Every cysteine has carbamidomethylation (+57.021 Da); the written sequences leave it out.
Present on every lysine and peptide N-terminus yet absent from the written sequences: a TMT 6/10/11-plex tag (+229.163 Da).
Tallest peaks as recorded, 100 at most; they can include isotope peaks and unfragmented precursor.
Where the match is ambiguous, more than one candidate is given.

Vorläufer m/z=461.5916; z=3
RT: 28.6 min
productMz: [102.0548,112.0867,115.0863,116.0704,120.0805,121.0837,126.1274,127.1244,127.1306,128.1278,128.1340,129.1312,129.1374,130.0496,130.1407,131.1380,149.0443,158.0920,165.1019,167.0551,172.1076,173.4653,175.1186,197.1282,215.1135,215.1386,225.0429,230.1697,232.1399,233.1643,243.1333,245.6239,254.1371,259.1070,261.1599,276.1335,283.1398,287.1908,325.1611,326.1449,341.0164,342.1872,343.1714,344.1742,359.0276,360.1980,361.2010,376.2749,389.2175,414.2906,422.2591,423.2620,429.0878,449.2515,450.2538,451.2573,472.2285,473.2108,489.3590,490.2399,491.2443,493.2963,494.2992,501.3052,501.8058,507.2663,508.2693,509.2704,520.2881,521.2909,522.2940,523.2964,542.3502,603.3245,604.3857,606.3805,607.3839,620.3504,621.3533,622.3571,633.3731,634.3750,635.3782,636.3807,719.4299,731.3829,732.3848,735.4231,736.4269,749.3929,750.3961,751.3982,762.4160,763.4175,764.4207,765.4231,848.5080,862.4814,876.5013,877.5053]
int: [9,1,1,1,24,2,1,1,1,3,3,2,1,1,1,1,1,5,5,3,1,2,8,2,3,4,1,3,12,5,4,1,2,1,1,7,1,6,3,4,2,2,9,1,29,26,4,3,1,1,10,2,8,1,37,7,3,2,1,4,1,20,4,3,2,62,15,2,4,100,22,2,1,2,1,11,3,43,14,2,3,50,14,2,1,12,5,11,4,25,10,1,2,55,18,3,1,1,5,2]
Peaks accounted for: b3 at 521.2909, y4 at 507.2663, b5 at 763.4175, b4 at 634.3750, y5 at 620.3504, b2 at 450.2538, y3 at 360.1980, y6 at 749.3929, immonium F at 120.0805, b3 iso1 at 522.2940, a3 at 493.2963, b5 iso1 at 764.4207, y4 iso1 at 508.2693, y5 iso1 at 621.3533, b4 iso1 at 635.3782, y2 at 232.1399, y6-H2O at 731.3829, a4 at 606.3805, a5 at 735.4231, y6 iso1 at 750.3961, a2 at 422.2591, immonium E at 102.0548, y3-NH3 at 343.1714, y1 at 175.1186, internal FQ at 276.1335, b2 iso1 at 451.2573, b1 at 287.1908, b6 at 876.5013, internal LF-CO at 233.1643, y6-H2O iso1 at 732.3848, y1-NH3 at 158.0920, internal LE-CO at 215.1386, y4-NH3 at 490.2399, a3 iso1 at 494.2992, internal LE at 243.1333, a5 iso1 at 736.4269, y3 iso1 at 361.2010, cleaved tag at 230.1697, b5 iso2 at 765.4231, a4 iso1 at 607.3839, reporter ion at 128.1340, reporter ion at 128.1278, y2-NH3 at 215.1135, reporter ion at 129.1312, y4 2+ at 254.1371, b6 iso1 at 877.5053, y5 iso2 at 622.3571, y3-H2O at 342.1872, b3 iso2 at 523.2964, a2 iso1 at 423.2620, immonium F iso1 at 121.0837, y5-NH3 at 603.3245, b4 iso2 at 636.3807, y4 iso2 at 509.2704, y7 at 862.4814, a6 at 848.5080, internal LFQ at 389.2175, reporter ion at 129.1374, internal LF at 261.1599, y4-NH3 2+ at 245.6239, y6 iso2 at 751.3982, reporter ion at 127.1306, reporter ion at 126.1274, immonium R-NH3 at 112.0867, reporter ion at 130.1407, reporter ion at 127.1244, reporter ion at 131.1380, y3-NH3 iso1 at 344.1742, y4-NH3 iso1 at 491.2443
Hits:
1. GYALELFQGR	very high
Modifications: only the fixed ones
Elemental formula: C61[13C]4H100N15[15N]O17
Precursor mass error: -2.0 ppm
Intensity explained: 88%
Source protein: homogentisate 1,2-dioxygenase (CTHT_0044520, G0S946)
Protein's organism: Chaetomium thermophilum
Precursor neutral mass: 1381.753 Da
Order not fixed by the main ion series: none

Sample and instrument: organism=Thermochaetoides thermophila. Recorded for this sample: strain: CGMCC 3.17990; material: mycelium; medium: CCM medium; time: 3 days growth; temperature: 30, 50 and 55 °C mixed in one TMT set; fraction: 1. The protease used was trypsin. The fragmentation method was HCD, and the measurements were made on Q Exactive Plus.